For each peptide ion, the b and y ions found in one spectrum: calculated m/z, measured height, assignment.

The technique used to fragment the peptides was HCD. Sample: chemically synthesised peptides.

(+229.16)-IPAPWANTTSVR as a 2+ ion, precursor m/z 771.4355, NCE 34
m_z=175.1190 | intensity=0.080 | ion=y1
m_z=343.2543 | intensity=0.830 | ion=b1
m_z=361.2194 | intensity=0.010 | ion=y3
m_z=440.3070 | intensity=0.020 | ion=b2
m_z=462.2671 | intensity=0.010 | ion=y4
m_z=511.3441 | intensity=0.090 | ion=b3
m_z=516.2671 | intensity=0.090 | ion=y9++
m_z=551.7856 | intensity=0.010 | ion=y10++
m_z=563.3148 | intensity=0.010 | ion=y5
m_z=600.3120 | intensity=0.020 | ion=y11++
m_z=677.3577 | intensity=0.020 | ion=y6
m_z=748.3948 | intensity=0.040 | ion=y7
m_z=794.4763 | intensity=0.010 | ion=b5
m_z=865.5134 | intensity=0.020 | ion=b6
m_z=934.4741 | intensity=0.010 | ion=y8
m_z=1031.5269 | intensity=0.120 | ion=y9
m_z=1102.5640 | intensity=0.030 | ion=y10
m_z=1199.6167 | intensity=1.000 | ion=y11
m_z=1367.7521 | intensity=0.010 | ion=b11

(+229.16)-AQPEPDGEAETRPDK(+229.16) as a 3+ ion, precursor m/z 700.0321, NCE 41
m_z=294.6814 | intensity=0.070 | ion=y3++
m_z=301.2073 | intensity=0.750 | ion=b1
m_z=372.7319 | intensity=0.020 | ion=y4++
m_z=376.2757 | intensity=0.520 | ion=y1
m_z=423.2558 | intensity=0.440 | ion=y5++
m_z=429.2659 | intensity=1.000 | ion=b2
m_z=487.7770 | intensity=0.010 | ion=y6++
m_z=491.3027 | intensity=0.080 | ion=y2
m_z=523.2956 | intensity=0.280 | ion=y7++
m_z=526.3187 | intensity=0.030 | ion=b3
m_z=587.8169 | intensity=0.020 | ion=y8++
m_z=588.3555 | intensity=0.650 | ion=y3
m_z=616.3276 | intensity=0.760 | ion=y9++
m_z=655.3613 | intensity=0.490 | ion=b4
m_z=673.8411 | intensity=0.050 | ion=y10++
m_z=722.3675 | intensity=0.480 | ion=y11++
m_z=744.4565 | intensity=0.010 | ion=y4
m_z=755.8704 | intensity=0.040 | ion=b12++
m_z=786.8888 | intensity=0.040 | ion=y12++
m_z=835.4152 | intensity=0.320 | ion=y13++
m_z=845.5042 | intensity=0.070 | ion=y5
m_z=861.9103 | intensity=0.080 | ion=b14++
m_z=867.4410 | intensity=0.200 | ion=b6
m_z=899.4445 | intensity=0.010 | ion=y14++
m_z=924.4624 | intensity=0.060 | ion=b7
m_z=974.5468 | intensity=0.010 | ion=y6
m_z=1045.5840 | intensity=0.040 | ion=y7
m_z=1053.5050 | intensity=0.080 | ion=b8
m_z=1124.5421 | intensity=0.030 | ion=b9
m_z=1231.6479 | intensity=0.100 | ion=y9
m_z=1253.5847 | intensity=0.040 | ion=b10
m_z=1346.6749 | intensity=0.020 | ion=y10
m_z=1354.6324 | intensity=0.010 | ion=b11
m_z=1443.7277 | intensity=0.130 | ion=y11
m_z=1572.7703 | intensity=0.010 | ion=y12
m_z=1669.8231 | intensity=0.040 | ion=y13

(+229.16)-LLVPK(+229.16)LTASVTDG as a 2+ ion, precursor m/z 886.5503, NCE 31
m_z=191.0663 | intensity=0.010 | ion=y2
m_z=292.1139 | intensity=0.050 | ion=y3
m_z=343.2543 | intensity=0.370 | ion=b1
m_z=456.3383 | intensity=0.530 | ion=b2
m_z=555.4067 | intensity=0.780 | ion=b3
m_z=561.9044 | intensity=0.180 | ion=b6++
m_z=612.4282 | intensity=0.220 | ion=b7++
m_z=647.9468 | intensity=0.320 | ion=b8++
m_z=691.4628 | intensity=0.550 | ion=b9++
m_z=740.9970 | intensity=0.570 | ion=b10++
m_z=791.5208 | intensity=0.360 | ion=b11++
m_z=849.0343 | intensity=1.000 | ion=b12++
m_z=1009.7174 | intensity=0.010 | ion=b5
m_z=1120.6411 | intensity=0.010 | ion=y9
m_z=1122.8015 | intensity=0.020 | ion=b6
m_z=1217.6938 | intensity=0.430 | ion=y10
m_z=1223.8491 | intensity=0.010 | ion=b7
m_z=1294.8862 | intensity=0.010 | ion=b8
m_z=1316.7623 | intensity=0.090 | ion=y11
m_z=1429.8463 | intensity=0.080 | ion=y12

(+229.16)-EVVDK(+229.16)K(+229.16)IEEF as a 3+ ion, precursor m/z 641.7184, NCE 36
m_z=166.0863 | intensity=0.060 | ion=y1
m_z=359.2128 | intensity=0.360 | ion=b1
m_z=458.2812 | intensity=0.270 | ion=b2
m_z=515.3209 | intensity=0.080 | ion=b5++
m_z=557.3496 | intensity=0.160 | ion=b3
m_z=626.3893 | intensity=1.000 | ion=y6++
m_z=672.3766 | intensity=0.790 | ion=b4
m_z=683.9028 | intensity=0.110 | ion=y7++
m_z=693.9498 | intensity=0.020 | ion=b6++
m_z=733.4370 | intensity=0.200 | ion=y8++
m_z=782.9712 | intensity=0.350 | ion=y9++
m_z=815.0131 | intensity=0.020 | ion=b8++
m_z=894.5134 | intensity=0.110 | ion=y5

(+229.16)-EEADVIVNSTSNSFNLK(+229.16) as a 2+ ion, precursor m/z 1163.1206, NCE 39
m_z=359.2128 | intensity=0.160 | ion=b1
m_z=376.2757 | intensity=0.390 | ion=y1
m_z=488.2554 | intensity=0.230 | ion=b2
m_z=489.3598 | intensity=0.170 | ion=y2
m_z=559.2925 | intensity=0.090 | ion=b3
m_z=603.4027 | intensity=0.200 | ion=y3
m_z=674.3195 | intensity=1.000 | ion=b4
m_z=750.4711 | intensity=0.080 | ion=y4
m_z=773.3879 | intensity=0.560 | ion=b5
m_z=837.5032 | intensity=0.080 | ion=y5
m_z=886.4719 | intensity=0.450 | ion=b6
m_z=951.5461 | intensity=0.060 | ion=y6
m_z=985.5403 | intensity=0.200 | ion=b7
m_z=1038.5781 | intensity=0.060 | ion=y7
m_z=1099.5833 | intensity=0.100 | ion=b8
m_z=1139.6259 | intensity=0.050 | ion=y8
m_z=1226.6578 | intensity=0.060 | ion=y9
m_z=1340.7008 | intensity=0.120 | ion=y10
m_z=1439.7692 | intensity=0.080 | ion=y11
m_z=1488.7379 | intensity=0.030 | ion=b12
m_z=1552.8533 | intensity=0.030 | ion=y12